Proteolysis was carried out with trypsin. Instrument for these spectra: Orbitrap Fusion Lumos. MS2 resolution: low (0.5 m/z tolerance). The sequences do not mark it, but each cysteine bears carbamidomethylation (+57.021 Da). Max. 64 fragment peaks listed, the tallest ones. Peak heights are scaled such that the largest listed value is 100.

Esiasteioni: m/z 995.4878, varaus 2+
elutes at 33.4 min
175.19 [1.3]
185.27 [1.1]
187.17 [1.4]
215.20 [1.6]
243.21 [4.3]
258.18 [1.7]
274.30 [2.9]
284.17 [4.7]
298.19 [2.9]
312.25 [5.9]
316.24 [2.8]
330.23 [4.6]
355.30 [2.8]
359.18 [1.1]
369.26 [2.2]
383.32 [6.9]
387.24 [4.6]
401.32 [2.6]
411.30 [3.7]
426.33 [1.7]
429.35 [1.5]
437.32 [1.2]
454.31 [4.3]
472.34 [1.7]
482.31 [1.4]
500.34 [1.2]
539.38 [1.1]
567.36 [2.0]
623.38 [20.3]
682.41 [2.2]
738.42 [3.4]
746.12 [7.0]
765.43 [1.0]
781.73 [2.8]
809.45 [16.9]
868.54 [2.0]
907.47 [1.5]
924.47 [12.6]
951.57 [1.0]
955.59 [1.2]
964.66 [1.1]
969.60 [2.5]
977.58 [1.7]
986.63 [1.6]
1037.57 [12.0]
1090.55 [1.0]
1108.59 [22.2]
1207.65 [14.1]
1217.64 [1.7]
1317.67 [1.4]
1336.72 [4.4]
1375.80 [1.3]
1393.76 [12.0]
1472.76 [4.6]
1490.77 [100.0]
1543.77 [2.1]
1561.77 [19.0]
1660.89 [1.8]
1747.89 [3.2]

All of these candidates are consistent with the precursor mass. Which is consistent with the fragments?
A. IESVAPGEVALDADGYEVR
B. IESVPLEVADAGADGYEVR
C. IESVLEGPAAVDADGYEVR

Answer: A

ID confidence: 99%
Ion assignments: y1 = 175.19; a2 = 215.20; b2 = 243.21; y2 = 274.30; b3-H2O = 312.25; b3 = 330.23; a4 = 401.32; b4-H2O = 411.30; b5-H2O = 482.31; b5 = 500.34; y5 = 623.38; y6 = 738.42; y14 2+ = 746.12; b8-H2O = 765.43; y15 2+ = 781.73; y7 = 809.45; y8 = 924.47; y9 = 1037.57; y10-H2O = 1090.55; y10 = 1108.59; y11 = 1207.65; y12 = 1336.72; y13 = 1393.76; y14-H2O = 1472.76; y14 = 1490.77; y15-H2O = 1543.77; y15 = 1561.77; y17 = 1747.89